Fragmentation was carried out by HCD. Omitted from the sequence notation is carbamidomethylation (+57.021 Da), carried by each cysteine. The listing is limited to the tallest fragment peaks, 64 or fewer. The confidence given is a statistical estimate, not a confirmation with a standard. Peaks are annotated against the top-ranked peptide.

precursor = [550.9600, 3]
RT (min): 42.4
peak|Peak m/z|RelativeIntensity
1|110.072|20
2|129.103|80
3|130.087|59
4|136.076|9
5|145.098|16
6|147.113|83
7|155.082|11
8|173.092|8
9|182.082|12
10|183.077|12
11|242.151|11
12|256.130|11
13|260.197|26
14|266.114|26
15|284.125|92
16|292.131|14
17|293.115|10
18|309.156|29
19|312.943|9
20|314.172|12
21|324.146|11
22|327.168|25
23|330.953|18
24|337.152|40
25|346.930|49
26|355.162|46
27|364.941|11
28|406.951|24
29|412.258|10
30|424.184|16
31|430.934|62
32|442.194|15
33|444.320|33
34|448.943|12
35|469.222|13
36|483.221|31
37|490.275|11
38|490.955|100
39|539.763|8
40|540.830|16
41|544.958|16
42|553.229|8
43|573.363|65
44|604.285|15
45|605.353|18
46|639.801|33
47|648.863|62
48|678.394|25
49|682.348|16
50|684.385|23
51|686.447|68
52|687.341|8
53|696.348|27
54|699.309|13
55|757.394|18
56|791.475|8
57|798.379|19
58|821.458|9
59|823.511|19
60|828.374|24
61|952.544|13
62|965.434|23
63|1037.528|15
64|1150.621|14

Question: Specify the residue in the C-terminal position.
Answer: Residue: lysine (K).

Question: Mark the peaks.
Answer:
- y1 +K, 147.113
- y2 +L, 260.197
- y4 +AL, 444.320
- y5 +E, 573.363
- y6 +L, 686.447
- y7 +H, 823.511
- y7²⁺, 412.258
- y8 +E, 952.544
- y9²⁺ +K, 540.830
- y10²⁺ +E, 605.353
- y11²⁺ +S, 648.863
- y12²⁺ +A, 684.385
- y13³⁺ +T, 490.275
- b2 +[Gln->pyro-Glu]-QA, 183.077
- b3 +T, 284.125
- b4 +A, 355.162
- b5 +S, 442.194
- b8 +EKE, 828.374
- b9 +H, 965.434
- b9²⁺, 483.221
- b10²⁺ +L, 539.763
- b11²⁺ +E, 604.285
- b12²⁺ +A, 639.801
- b13²⁺ +L, 696.348
- y1-H2O, 129.103
- y1-NH3, 130.087
- b3-H2O, 266.114
- b4-H2O, 337.152
- b5-H2O, 424.184
- b6-H2O, 553.229
- b13-H2O²⁺, 687.341
- a2, 155.082
- a3, 256.130
- a4, 327.168
- parent-H2O³⁺, 544.958
- int. AT-CO, 145.098
- int. AT, 173.092
- int. LEA, 314.172
- imm H, 110.072

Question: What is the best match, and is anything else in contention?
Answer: [Gln->pyro-Glu]-QATASEKEHLEALLK [90%]